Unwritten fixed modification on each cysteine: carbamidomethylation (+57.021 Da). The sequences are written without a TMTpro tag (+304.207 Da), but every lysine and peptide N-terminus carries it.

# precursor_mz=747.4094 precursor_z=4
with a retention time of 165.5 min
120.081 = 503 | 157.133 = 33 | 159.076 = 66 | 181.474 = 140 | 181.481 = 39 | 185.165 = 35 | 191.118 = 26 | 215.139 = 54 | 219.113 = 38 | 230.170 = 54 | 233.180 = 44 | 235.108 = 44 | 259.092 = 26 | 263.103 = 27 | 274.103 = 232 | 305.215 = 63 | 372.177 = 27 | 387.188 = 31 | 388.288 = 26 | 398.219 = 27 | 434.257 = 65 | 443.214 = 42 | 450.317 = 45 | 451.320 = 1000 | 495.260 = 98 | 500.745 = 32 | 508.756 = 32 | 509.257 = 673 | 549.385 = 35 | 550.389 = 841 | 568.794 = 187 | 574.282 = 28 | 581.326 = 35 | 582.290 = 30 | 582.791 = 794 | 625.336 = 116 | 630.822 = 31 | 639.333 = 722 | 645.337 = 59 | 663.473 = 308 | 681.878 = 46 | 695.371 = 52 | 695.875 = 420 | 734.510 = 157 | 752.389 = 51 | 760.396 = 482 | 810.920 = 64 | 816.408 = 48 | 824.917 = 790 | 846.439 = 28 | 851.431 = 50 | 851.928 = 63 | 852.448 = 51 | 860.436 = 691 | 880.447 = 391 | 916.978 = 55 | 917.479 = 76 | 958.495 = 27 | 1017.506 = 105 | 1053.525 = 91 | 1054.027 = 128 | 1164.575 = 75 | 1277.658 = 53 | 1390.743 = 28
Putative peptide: EFNGQHFILEEAITGDFALVK
Confidence in the match: 99%
Intensity explained: 90%
Backbone bonds with an ion: 18 of 20
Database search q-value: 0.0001
Precursor neutral mass: 2985.608 Da
Residues the ladder does not order: T14-D16
Fragment matches: 451.320 is y1; 550.389 is y2; 582.791 is b7++; 824.917 is b11++; 639.333 is b8++; 860.436 is b12++; 509.257 is b6++; 120.081 is immonium F; 760.396 is b10++; 695.875 is b9++; 880.447 is b5; 663.473 is y3; 274.103 is internal TGD; 734.510 is y4; 1054.027 is b16++ iso1; 1017.506 is b6; 1053.525 is b16++; 917.479 is b13++ iso1; 1164.575 is b7; 159.076 is internal TG; 434.257 is b1; 851.928 is b12-NH3++; 305.215 is tag ion; 916.978 is b13++; 215.139 is internal IT; 1277.658 is b8; 695.371 is b3; 752.389 is b4; 852.448 is a5; 851.431 is b12-H2O++; 816.408 is b11-NH3++; 235.108 is internal DF-CO; 443.214 is internal LEEA; 219.113 is internal FA; 581.326 is b2; 500.745 is b6-NH3++; 387.188 is internal ITGD; 630.822 is b8-NH3++; 574.282 is b7-NH3++; 1390.743 is b9; 263.103 is internal DF; 398.219 is internal HFI; 958.495 is b14-H2O++; 372.177 is internal LEE; 259.092 is internal EE; 191.118 is internal FA-CO

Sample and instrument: Organisms in this study: Homo sapiens and Mus musculus. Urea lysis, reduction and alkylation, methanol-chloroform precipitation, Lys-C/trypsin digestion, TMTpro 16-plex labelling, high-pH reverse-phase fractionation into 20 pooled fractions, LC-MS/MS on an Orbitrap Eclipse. Recorded for this sample: run type: fraction series; material: hippocampus; tmt channels: wild type and Crbn knockout mice (4 each); fraction: 14. Digested with trypsin. How were the spectra acquired? On Orbitrap Eclipse, using HCD.